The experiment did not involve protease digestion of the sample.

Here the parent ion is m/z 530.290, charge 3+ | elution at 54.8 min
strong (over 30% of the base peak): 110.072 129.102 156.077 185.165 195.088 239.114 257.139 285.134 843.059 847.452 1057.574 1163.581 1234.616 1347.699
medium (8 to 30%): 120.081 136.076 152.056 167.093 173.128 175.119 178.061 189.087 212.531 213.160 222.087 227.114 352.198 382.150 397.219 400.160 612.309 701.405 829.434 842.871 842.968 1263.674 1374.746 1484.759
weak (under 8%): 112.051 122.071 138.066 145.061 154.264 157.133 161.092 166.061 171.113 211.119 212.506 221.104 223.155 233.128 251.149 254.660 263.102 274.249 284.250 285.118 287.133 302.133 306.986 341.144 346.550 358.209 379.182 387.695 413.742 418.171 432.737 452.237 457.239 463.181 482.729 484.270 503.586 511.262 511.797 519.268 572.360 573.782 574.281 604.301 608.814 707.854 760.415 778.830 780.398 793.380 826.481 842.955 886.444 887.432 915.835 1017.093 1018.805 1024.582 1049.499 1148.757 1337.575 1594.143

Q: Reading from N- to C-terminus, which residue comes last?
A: The residue is histidine (H).

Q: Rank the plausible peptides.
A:
1. GHGKKVADALTNAVAH (99%)

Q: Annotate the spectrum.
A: {"Imm-H": 110.07, "y1-H2O+": 138.07, "y1+": 156.08, "a2+": 167.09, "b2+": 195.09, "y2+": 227.11, "int(TNA)": 287.13, "y4+": 397.22, "b9++": 432.74, "y5+": 511.26, "y6+": 612.31, "b13+": 1263.67}

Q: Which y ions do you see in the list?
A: y1, y2, y4, y5 and y6.

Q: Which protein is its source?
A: Hemoglobin subunit alpha (HBA1, P69905), residues 58 to 73.